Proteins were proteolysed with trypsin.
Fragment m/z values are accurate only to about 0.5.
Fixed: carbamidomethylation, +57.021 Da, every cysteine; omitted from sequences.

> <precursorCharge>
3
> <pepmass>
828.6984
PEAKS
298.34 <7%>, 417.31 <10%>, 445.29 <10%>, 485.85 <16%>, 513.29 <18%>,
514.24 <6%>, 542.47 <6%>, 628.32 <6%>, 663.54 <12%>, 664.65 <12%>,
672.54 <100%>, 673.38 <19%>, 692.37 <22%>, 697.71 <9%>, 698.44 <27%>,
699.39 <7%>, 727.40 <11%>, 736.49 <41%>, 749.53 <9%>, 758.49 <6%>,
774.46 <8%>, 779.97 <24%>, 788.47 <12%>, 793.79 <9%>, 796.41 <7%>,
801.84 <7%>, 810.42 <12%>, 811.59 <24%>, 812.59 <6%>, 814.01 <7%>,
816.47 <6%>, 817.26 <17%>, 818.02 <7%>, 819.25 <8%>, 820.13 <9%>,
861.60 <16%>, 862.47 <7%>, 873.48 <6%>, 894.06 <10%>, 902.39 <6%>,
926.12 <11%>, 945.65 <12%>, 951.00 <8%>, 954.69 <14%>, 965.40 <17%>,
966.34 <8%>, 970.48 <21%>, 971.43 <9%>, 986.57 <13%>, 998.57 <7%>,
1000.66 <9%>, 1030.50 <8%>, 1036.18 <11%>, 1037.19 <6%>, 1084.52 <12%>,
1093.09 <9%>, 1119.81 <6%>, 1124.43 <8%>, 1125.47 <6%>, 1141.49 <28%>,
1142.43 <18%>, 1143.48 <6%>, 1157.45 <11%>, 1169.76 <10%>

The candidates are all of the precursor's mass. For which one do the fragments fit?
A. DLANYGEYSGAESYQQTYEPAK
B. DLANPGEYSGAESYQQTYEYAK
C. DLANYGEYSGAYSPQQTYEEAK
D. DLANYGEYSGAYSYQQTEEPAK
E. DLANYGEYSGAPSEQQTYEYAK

DLANYGEYSGAPSEQQTYEYAK, option E.

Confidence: 99%
Peak identities:
* 663.54 = b13(2+) or y11-H2O(2+)
* 672.54 = y11(2+)
* 736.49 = y13(2+)
* 774.46 = y6
* 779.97 = y14(2+)
* 861.60 = y15(2+)
* 902.39 = y7
* 926.12 = y16(2+)
* 954.69 = y17(2+)
* 1030.50 = y8
* 1036.18 = y18(2+)
* 1093.09 = y19(2+)
* 1124.43 = b11-NH3
* 1125.47 = b11-NH3 isotope
* 1141.49 = b11
* 1142.43 = b11 isotope
* 1169.76 = b21(2+)